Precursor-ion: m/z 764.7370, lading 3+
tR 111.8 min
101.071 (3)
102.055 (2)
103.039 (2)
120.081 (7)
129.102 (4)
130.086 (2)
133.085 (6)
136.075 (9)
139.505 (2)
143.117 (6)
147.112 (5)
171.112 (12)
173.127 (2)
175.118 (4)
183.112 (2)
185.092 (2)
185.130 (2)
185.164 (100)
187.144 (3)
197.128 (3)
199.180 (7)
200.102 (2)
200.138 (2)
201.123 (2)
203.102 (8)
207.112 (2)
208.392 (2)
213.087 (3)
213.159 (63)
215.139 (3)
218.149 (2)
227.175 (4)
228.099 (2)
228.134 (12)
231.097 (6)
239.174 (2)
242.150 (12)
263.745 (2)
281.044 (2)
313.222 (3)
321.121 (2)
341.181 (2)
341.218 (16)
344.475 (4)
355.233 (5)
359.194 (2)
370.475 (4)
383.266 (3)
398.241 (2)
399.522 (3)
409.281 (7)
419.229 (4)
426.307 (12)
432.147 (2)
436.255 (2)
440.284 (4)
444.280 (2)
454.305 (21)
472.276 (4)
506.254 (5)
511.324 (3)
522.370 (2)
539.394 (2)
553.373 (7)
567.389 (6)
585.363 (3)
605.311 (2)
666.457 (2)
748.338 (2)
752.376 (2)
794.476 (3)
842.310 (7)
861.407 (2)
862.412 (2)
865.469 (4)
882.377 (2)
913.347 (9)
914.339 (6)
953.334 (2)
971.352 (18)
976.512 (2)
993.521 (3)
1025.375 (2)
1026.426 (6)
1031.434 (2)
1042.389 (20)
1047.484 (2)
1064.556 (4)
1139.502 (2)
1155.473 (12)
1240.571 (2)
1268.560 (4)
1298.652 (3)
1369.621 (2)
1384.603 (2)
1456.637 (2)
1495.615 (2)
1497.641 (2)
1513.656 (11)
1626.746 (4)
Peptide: LVLGAVILGSTLLAGC[+305.0682]SSNAK
Confidence: probable, 90%
Alternative assignments: -
Elemental formula: C97H170N26O33S2
Calculated mass: 2291.1865 Da
Error: +1.2 ppm
Matched intensity: 68%
Protein match: Major outer membrane lipoprotein Lpp (lpp, P69778)
Neutral mass: 2291.189 Da
Residues whose order the peaks leave open: L1-V2, L3-G4, S18-N19
Fragment annotation: 129.102: y1-H2O; 130.086: y1-NH3; 143.117: internal LG-CO; 147.112: y1; 171.112: internal LG; 185.130: internal LA; 185.164: a2; 187.144: internal TL-CO; 197.128: internal TL-H2O; 199.180: internal IL-CO; 200.138: y2-H2O; 201.123: y2-NH3; 213.159: b2; 215.139: internal TL; 218.149: y2; 227.175: internal IL; 228.134: internal GAV; 242.150: internal LGA; 341.218: internal VLGA; 355.233: internal LLAG; 359.194: internal LGST; 383.266: b4; 419.229: y4; 426.307: a5; 454.305: b5; 506.254: y5; 553.373: b6; 666.457: b7; 748.338: y13-H2O 2+; 861.407: y15-H2O 2+; 914.339: y6; 953.334: y7-H2O; 971.352: y7; 1025.375: y8-NH3; 1042.389: y8; 1155.473: y9; 1268.560: y10; 1369.621: y11; 1456.637: y12; 1513.656: y13; 1626.746: y14

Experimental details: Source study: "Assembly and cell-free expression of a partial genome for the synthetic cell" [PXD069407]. Conditions of this sample: material: cell-free expression reaction (PURE system); time: 16 h at 37 °C; extract: tryptic digest. The digesting enzyme was trypsin. Acquisition instrument: Q Exactive.